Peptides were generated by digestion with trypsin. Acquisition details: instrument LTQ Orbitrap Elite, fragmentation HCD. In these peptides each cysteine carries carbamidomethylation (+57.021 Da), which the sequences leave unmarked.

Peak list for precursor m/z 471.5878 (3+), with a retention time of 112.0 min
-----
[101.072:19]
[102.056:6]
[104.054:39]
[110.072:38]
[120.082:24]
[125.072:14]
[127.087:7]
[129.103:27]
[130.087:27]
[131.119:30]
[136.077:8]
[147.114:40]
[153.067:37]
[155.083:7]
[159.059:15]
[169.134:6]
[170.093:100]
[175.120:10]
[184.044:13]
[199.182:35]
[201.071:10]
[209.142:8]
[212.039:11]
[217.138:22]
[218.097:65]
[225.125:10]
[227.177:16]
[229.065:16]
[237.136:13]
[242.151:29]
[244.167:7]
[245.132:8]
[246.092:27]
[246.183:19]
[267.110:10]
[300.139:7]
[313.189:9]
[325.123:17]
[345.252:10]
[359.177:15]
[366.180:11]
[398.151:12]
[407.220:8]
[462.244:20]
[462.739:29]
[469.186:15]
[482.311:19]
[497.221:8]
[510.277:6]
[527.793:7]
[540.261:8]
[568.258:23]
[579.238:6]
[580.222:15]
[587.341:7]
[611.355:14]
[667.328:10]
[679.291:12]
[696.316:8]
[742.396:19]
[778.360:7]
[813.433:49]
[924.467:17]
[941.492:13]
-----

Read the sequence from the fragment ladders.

Precursor record: m/z 471.5878 | charge 3+ | neutral mass 1411.742 Da.

From the C-terminus, the y series, with water plus one proton (19.018) as its origin:
y1 147.114: +128.096 = K
y2 246.183: +99.069 = V
y3 345.252: +99.069 = V
y4 482.311: +137.059 = H
y5 611.355: +129.044 = E
y6 742.396: +131.041 = M
y7 813.433: +71.037 = A
y8 941.492: +128.059 = Q
From the last y ion up to MH+: 471.26 = a stretch that the mass alone does not identify

b ladder (N-terminus first), start = proton (1.007):
b2 246.092: +245.085 = maybe M + N; order not shown
b3 359.177: +113.085 = L/I

From b 359.177, y 941.492 and the neutral mass: 113.09 = L/I

The steps fix <gap 245.085>LLQAMEHVVK, where a mass stands for residues that they leave open. Any L could be I.

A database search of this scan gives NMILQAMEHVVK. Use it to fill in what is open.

Gap 245.085 -> NM (245.083)
Peptide mass: 1411.732 Da (calculated).

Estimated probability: 99%
Assigned peaks: y1 at 147.114, y2 at 246.183, y3 at 345.252, y4 at 482.311, y5 at 611.355, y6 at 742.396, y7 at 813.433, y7(2+) at 407.220, y8 at 941.492, y9(2+) at 527.793, b2 at 246.092, b3 at 359.177, y1-18 at 129.103, y1-17 at 130.087, y8-17 at 924.467, y8-18(2+) at 462.244, y8-17(2+) at 462.739, b2-17 at 229.065, a2 at 218.097, internal IL-28 at 199.182, internal HV-28 at 209.142, internal MI-28 at 217.138, internal IL at 227.177, internal HV at 237.136, internal LQ at 242.151, internal MI at 245.132, internal EH at 267.110, internal LQA at 313.189, internal EHV at 366.180, internal MEH at 398.151, internal AMEH at 469.186, internal MEHV at 497.221, imm. Q at 101.072, imm. E at 102.056, imm. M at 104.054, imm. H at 110.072